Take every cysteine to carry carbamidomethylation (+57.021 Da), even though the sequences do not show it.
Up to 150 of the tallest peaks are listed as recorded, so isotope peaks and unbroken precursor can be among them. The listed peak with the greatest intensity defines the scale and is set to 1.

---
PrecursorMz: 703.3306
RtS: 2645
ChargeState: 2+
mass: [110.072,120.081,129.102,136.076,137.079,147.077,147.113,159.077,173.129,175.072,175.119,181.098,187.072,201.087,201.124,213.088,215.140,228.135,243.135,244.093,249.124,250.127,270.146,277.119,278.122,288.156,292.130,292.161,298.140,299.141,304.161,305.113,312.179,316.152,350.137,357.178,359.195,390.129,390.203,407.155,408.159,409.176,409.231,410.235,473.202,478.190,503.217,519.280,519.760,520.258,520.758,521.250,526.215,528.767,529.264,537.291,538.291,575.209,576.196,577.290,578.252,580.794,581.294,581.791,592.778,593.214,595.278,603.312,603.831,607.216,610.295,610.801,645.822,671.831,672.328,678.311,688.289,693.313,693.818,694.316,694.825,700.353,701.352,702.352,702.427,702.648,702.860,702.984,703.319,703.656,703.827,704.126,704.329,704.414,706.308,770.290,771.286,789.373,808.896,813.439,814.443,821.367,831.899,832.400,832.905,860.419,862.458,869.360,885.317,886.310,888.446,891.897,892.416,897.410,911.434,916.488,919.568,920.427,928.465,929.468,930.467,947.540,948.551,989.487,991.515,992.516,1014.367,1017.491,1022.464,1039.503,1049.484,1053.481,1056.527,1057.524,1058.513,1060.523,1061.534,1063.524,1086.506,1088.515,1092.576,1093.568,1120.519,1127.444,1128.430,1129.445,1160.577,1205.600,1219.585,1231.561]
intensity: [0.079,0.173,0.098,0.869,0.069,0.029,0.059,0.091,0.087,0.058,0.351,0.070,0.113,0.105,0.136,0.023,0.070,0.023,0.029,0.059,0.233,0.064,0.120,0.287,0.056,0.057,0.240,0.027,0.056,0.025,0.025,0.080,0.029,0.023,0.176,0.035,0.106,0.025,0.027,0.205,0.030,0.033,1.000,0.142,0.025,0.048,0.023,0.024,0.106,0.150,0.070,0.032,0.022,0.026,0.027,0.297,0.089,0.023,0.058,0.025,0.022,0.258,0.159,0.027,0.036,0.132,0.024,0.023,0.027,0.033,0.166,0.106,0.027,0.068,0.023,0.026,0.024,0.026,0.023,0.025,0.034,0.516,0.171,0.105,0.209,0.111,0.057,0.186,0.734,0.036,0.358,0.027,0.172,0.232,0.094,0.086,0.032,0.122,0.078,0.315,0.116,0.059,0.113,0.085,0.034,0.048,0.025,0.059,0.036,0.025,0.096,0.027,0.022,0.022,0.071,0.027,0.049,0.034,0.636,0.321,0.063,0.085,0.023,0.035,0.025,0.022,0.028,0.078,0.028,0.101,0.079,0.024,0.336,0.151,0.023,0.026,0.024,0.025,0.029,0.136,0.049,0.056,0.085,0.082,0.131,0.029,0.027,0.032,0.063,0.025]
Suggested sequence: DAYQDLYQPHR 0.99
Bonds covered: 10 of 10; Stretches of unproven order: none
Peak identities: 175.119 y1, 312.179 y2, 409.231 y3, 537.291 y4, 700.353 y5, 813.439 y6, 928.465 y7, 1056.527 y8, 528.767 y8²⁺, 1219.585 y9, 610.295 y9²⁺, 645.822 y10²⁺, 187.072 b2, 350.137 b3, 478.190 b4, 593.214 b5, 706.308 b6, 869.360 b7, 1231.561 b10, 519.280 y4-H2O, 520.258 y4-NH3, 911.434 y7-NH3, 1039.503 y8-NH3, 519.760 y8-H2O²⁺, 575.209 b5-H2O, 576.196 b5-NH3, 688.289 b6-H2O, 159.077 a2, 678.311 a6, 694.825 prec-NH3²⁺, 244.093 QD internal, 292.130 YQ internal, 357.178 QDL internal, 407.155 YQD internal, 110.072 H immonium, 136.076 Y immonium, 137.079 Y immonium 13C, 408.159 YQD internal 13C, 410.235 y3 13C, 529.264 y8²⁺ 13C, 538.291 y4 13C, 610.801 y9²⁺ 13C, 701.352 y5 13C, 702.352 y5 13C2, 814.443 y6 13C, 929.468 y7 13C, 930.467 y7 13C2, 1057.524 y8 13C

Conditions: Taxon: Homo sapiens. Peptides were fragmented with HCD.